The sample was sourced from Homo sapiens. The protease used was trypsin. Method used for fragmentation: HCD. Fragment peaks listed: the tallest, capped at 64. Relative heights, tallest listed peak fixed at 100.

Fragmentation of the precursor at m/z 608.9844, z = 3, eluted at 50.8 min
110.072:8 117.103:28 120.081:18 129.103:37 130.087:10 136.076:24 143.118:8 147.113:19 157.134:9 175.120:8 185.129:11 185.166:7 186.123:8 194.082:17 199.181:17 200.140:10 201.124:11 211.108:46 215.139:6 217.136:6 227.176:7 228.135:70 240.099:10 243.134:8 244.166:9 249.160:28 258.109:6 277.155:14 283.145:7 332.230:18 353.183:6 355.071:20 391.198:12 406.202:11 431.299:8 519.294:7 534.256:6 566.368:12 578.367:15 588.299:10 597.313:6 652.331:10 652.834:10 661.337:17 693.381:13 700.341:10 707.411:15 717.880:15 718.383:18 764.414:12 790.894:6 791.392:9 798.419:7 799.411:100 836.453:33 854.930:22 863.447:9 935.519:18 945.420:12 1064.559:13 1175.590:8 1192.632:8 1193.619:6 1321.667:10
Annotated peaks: 147.113 is y1; 332.230 is y3; 431.299 is y4; 578.367 is y5; 707.411 is y6; 836.453 is y7; 935.519 is y8; 1064.559 is y9; 1192.632 is y10; 1321.667 is y11; 661.337 is y11++; 717.880 is y12++; 799.411 is y13++; 863.447 is y14++; 228.135 is b2; 391.198 is b3; 129.103 is y1-H2O; 130.087 is y1-NH3; 1175.590 is y10-NH3; 588.299 is y10-NH3++; 652.331 is y11-H2O++; 790.894 is y13-NH3++; 854.930 is y14-NH3++; 211.108 is b2-NH3; 200.140 is a2; 186.123 is GK internal; 215.139 is LE-CO internal; 240.099 is EQ-H2O internal; 243.134 is LE internal; 249.160 is YL-CO internal; 258.109 is EQ internal; 277.155 is YL internal; 534.256 is QYLE internal; 120.081 is imm F; 136.076 is imm Y; 652.834 is y11-H2O++ isotope; 718.383 is y12++ isotope; 791.392 is y13-NH3++ isotope
Proposed peptide: VQYLEQEVEEFVGKK
Posterior probability: 0.99
Modified residues: none
Elemental formula: C83H129N19O27
Theoretical neutral mass: 1823.9305 Da
Precursor error: +0.5 ppm
Matched intensity: 72%
Bond coverage: 13 of 14
Species: Homo sapiens
Precursor neutral mass: 1823.931 Da